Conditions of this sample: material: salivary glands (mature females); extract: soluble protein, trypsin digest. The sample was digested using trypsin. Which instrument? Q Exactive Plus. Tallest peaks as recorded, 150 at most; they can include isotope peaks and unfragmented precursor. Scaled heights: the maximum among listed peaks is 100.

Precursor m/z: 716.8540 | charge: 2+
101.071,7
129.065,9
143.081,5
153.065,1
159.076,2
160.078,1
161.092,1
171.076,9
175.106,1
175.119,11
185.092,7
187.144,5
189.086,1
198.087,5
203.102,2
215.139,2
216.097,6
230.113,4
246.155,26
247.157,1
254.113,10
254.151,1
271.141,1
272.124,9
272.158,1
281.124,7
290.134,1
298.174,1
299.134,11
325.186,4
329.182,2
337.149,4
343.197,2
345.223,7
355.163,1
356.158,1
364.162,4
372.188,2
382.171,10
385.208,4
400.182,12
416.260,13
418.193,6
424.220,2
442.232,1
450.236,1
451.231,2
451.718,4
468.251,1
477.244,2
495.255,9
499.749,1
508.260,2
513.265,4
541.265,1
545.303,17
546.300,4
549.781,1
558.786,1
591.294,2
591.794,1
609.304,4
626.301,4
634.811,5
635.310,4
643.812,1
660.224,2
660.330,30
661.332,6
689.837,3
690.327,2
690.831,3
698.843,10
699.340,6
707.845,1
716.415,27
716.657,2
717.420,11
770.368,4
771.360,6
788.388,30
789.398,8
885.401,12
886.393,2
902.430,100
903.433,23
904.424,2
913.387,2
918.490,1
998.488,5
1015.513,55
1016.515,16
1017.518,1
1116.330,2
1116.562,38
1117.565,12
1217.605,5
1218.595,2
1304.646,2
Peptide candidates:
- GASTTLNQDEAVAR | 0.99
Theoretical neutral mass: 1431.6954 Da; Intensity explained: 75%; Bonds covered: 12 of 13; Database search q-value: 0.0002; Precursor neutral mass: 1431.693 Da; Order not fixed by the main ion series: G1-A2
Ion assignments: a2 (101.071); b2 (129.065); int(AS) (159.076); int(ST-CO) (161.092); int(ST-H2O) (171.076); int(TT-CO) (175.106); y1 (175.119); int(TT-H2O) (185.092); int(TL-CO) (187.144); int(ST) (189.086); b3-H2O (198.087); int(TT) (203.102); int(TL) (215.139); b3 (216.097); y2 (246.155); y2 M+1 (247.157); int(STT-H2O) (272.124); int(STT) (290.134); b4-H2O (299.134); int(TLN) (329.182); y3 (345.223); b5-H2O (400.182); y4 (416.260); b5 (418.193); y8²⁺ (451.718); y9-NH3²⁺ (499.749); y9²⁺ (508.260); b6-H2O (513.265); y5 (545.303); y10-H2O²⁺ (549.781); y10²⁺ (558.786); y11²⁺ (609.304); y12-H2O²⁺ (643.812); y6 (660.330); y6 M+1 (661.332); parent-H2O²⁺ (707.845); y7-NH3 (771.360); y7 (788.388); y7 M+1 (789.398); y8-NH3 (885.401); y8 (902.430); y8 M+1 (903.433); y9-NH3 (998.488); y9 (1015.513); y9 M+1 (1016.515); y9 M+2 (1017.518); y10 (1116.562); y10 M+1 (1117.565); y11 (1217.605); y12 (1304.646)